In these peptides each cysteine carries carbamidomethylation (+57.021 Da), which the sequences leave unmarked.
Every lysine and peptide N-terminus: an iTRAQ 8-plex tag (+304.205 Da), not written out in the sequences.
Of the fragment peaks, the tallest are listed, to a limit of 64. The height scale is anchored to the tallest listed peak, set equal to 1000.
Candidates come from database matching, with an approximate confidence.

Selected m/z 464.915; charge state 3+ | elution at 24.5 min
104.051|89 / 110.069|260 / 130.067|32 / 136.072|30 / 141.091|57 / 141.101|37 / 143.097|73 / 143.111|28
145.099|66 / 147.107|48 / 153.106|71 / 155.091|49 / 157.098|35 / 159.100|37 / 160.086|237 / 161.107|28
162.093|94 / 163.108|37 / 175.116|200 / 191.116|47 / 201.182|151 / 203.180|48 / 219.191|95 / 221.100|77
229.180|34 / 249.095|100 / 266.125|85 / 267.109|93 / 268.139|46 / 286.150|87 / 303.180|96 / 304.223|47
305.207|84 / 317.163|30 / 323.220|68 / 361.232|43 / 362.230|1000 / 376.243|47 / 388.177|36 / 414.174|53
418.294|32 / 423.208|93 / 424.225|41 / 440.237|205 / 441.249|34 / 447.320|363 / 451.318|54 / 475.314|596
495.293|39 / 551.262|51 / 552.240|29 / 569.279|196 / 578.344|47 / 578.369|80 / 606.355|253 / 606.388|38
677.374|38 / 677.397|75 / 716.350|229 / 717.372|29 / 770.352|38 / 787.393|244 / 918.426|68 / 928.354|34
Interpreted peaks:
175.116 y1 +R
303.180 y2 +Q
440.237 y3 +H
569.279 y4 +E
716.350 y5 +F
787.393 y6 +A
918.426 y7 +M
362.230 b1 +G
475.314 b2 +L
606.355 b3 +M
677.397 b4 +A
286.150 y2-NH3
423.208 y3-NH3
551.262 y4-H2O
770.352 y6-NH3
447.320 a2
578.369 a3
266.125 int. HQ
267.109 int. EH
414.174 int. FEH
104.051 imm(M)
110.069 imm(H)
Assignment: GLMAFEHQR
P(correct): 99%
Mods: only the fixed ones; Formula: C54[13C]7H97N18[15N]O16S; Source protein: Neutral alpha-glucosidase AB (Ganab, Q8BHN3); Residues: 174-182; Species: Mus musculus; Residues the ladder does not order: none

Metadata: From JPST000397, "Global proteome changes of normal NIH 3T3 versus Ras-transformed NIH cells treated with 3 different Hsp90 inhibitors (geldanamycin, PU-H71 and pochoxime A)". The sample was sourced from Mus musculus. Cell pellets after 24 h inhibitor or DMSO treatment; tryptic digestion, iTRAQ 8-plex labelling, peptide fractionation, LC-MS/MS on TripleTOF 5600, quantification with ProteinPilot. The sample: material: cultured fibroblast cells; time: 24 h treatment; medium: DMEM with 10% fetal bovine serum; mixed in run: normal NIH-3T3 and Ras-transformed NIH-3T3 cells treated with vehicle (DMSO), geldanamycin, PU-H71 or pochoxime A. Protease for the digest: trypsin. Spectrometer: TripleTOF 5600.